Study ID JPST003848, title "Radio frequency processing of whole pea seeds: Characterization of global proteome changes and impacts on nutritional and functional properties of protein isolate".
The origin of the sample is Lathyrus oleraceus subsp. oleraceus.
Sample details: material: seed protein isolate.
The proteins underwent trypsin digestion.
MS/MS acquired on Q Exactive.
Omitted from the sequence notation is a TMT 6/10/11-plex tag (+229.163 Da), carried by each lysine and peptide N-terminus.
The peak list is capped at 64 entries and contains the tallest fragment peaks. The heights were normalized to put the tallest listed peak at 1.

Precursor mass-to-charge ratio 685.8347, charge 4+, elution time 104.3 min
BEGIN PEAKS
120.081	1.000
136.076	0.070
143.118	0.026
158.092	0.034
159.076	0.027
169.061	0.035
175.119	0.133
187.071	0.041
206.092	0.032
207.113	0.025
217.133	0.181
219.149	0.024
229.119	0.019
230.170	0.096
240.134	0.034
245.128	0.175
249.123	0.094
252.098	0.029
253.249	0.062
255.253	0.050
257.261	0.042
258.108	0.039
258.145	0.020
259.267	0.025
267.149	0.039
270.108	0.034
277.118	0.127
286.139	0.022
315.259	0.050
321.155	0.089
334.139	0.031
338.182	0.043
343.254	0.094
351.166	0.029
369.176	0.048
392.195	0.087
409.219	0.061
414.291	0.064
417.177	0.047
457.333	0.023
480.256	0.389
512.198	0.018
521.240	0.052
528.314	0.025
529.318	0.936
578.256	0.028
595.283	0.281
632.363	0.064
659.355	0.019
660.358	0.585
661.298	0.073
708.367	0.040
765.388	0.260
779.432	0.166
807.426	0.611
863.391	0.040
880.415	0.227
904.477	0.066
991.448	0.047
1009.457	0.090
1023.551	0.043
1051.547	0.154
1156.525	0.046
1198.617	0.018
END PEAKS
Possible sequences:
- IADMFPFFEGTVFEN(deam)GIDAAYR 99%
Modified residues: deamidation on N15
Chemical formula: C125[13C]4H183N26[15N]O37S
Monoisotopic mass: 2739.3093 Da
Mass error: +0.1 ppm
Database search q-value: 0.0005
Order not fixed by the main ion series: E9-V12
What each peak is:
BEGIN PEAKS
120.081	1.000 "immonium F"
136.076	0.070 "immonium Y"
143.118	0.026 "?"
158.092	0.034 "y1-NH3"
159.076	0.027 "int. GT"
169.061	0.035 "?"
175.119	0.133 "y1"
187.071	0.041 "int. AD"
206.092	0.032 "?"
207.113	0.025 "?"
217.133	0.181 "int. FP-CO"
219.149	0.024 "?"
229.119	0.019 "int. ID"
230.170	0.096 "tag ion"
240.134	0.034 "int. GTV-H2O"
245.128	0.175 "int. FP"
249.123	0.094 "int. FE-CO"
252.098	0.029 "?"
253.249	0.062 "?"
255.253	0.050 "?"
257.261	0.042 "?"
258.108	0.039 "int. DAA"
258.145	0.020 "int. GTV"
259.267	0.025 "?"
267.149	0.039 "?"
270.108	0.034 "?"
277.118	0.127 "int. FE"
286.139	0.022 "int. N(deam)GI"
315.259	0.050 "a1"
321.155	0.089 "y2-NH3"
334.139	0.031 "int. FEG"
338.182	0.043 "y2"
343.254	0.094 "b1"
351.166	0.029 "?"
369.176	0.048 "?"
392.195	0.087 "y3-NH3"
409.219	0.061 "y3"
414.291	0.064 "b2"
417.177	0.047 "?"
457.333	0.023 "?"
480.256	0.389 "y4"
512.198	0.018 "?"
521.240	0.052 "int. PFFE"
528.314	0.025 "?"
529.318	0.936 "b3"
578.256	0.028 "y5-NH3"
595.283	0.281 "y5"
632.363	0.064 "a4"
659.355	0.019 "?"
660.358	0.585 "b4"
661.298	0.073 "?"
708.367	0.040 "y6"
765.388	0.260 "y7"
779.432	0.166 "a5"
807.426	0.611 "b5"
863.391	0.040 "y8-NH3"
880.415	0.227 "y8"
904.477	0.066 "b6"
991.448	0.047 "y9-H2O"
1009.457	0.090 "y9"
1023.551	0.043 "a7"
1051.547	0.154 "b7"
1156.525	0.046 "y10"
1198.617	0.018 "b8"
END PEAKS